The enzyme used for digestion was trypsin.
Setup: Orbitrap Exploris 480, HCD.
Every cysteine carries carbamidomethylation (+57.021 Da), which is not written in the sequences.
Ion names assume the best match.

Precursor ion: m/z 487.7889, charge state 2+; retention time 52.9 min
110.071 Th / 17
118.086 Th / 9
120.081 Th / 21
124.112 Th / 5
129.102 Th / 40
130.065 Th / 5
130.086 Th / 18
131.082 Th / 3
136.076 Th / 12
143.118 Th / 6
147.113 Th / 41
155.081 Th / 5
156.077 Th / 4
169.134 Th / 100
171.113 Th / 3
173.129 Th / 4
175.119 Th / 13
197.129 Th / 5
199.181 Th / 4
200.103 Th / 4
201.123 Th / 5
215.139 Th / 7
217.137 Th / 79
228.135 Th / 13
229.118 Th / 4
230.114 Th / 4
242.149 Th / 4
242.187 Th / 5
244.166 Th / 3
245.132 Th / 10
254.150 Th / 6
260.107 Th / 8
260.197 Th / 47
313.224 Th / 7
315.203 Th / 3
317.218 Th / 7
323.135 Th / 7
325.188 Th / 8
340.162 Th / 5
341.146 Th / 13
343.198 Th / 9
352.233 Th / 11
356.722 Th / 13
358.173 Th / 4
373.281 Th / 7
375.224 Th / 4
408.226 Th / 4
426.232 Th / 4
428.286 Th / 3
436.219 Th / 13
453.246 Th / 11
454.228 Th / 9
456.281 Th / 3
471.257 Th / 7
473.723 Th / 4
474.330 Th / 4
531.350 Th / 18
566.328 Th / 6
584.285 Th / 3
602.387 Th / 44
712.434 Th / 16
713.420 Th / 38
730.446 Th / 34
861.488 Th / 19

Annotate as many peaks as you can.
147.113 y1 +K | 260.197 y2 +I | 373.281 y3 +L | 474.330 y4 +T | 531.350 y5 +G | 602.387 y6 +A | 730.446 y7 +Q | 861.488 y8 +M | 245.132 b2 +LM | 129.102 y1-H2O | 130.086 y1-NH3 | 242.187 y2-H2O | 712.434 y7-H2O | 713.420 y7-NH3 | 356.722 y7-H2O++ | 584.285 b6-H2O | 217.137 a2 | 197.129 internal TL-H2O | 200.103 internal QA | 215.139 internal TL | 230.114 internal AGT | 260.107 internal MQ | 343.198 internal AGTL | 358.173 internal QAGT

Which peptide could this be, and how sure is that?
LMQAGTLIK
Conf.: 0.99

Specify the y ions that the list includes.
y1, y2, y3, y4, y5, y6, y7 and y8.

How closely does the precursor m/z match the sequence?
Using the theoretical m/z of 487.7888, one obtains an error of +0.2 ppm.

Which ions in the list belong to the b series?
b2.